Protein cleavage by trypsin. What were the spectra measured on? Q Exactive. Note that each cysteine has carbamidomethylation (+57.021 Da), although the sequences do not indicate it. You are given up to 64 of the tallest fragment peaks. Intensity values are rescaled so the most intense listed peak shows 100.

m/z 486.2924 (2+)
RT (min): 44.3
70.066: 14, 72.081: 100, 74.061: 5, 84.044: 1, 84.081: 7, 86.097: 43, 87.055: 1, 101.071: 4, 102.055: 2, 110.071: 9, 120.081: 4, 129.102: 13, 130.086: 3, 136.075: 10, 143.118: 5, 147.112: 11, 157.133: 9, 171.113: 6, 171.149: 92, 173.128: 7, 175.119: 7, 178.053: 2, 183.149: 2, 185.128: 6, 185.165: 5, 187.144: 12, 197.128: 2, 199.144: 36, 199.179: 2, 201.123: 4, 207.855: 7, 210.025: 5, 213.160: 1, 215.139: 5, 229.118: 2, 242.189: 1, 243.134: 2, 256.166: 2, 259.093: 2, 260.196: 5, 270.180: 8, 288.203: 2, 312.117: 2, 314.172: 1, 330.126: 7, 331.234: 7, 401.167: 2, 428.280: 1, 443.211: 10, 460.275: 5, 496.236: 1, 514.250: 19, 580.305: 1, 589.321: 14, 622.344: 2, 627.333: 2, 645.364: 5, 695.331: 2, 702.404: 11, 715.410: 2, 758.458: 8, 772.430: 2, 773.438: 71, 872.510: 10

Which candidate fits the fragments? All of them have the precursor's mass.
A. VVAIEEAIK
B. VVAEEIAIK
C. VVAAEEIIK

Final answer: A, VVAIEEAIK. How many b and y ions does each candidate match? 10 for A, 8 for B and 7 for C.

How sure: 0.99
Explained peaks: 72.081 = Imm-V | 84.044 = Imm-E-H2O | 84.081 = Imm-K-NH3 | 86.097 = Imm-L/I | 102.055 = Imm-E | 129.102 = y(1)-H2O | 130.086 = y(1)-NH3 | 143.118 = int(VA-CO) | 147.112 = y(1) | 157.133 = int(AI-CO) | 171.113 = int(VA) | 171.149 = a(2) | 185.128 = int(AI) | 199.144 = b(2) | 215.139 = int(IE-CO) | 242.189 = a(3) | 243.134 = int(IE) | 259.093 = int(EE) | 260.196 = y(2) | 270.180 = b(3) | 312.117 = int(EEA-H2O) | 314.172 = int(AIE) | 330.126 = int(EEA) | 331.234 = y(3) | 443.211 = int(AIEE) | 460.275 = y(4) | 589.321 = y(5) | 702.404 = y(6) | 773.438 = y(7) | 872.510 = y(8)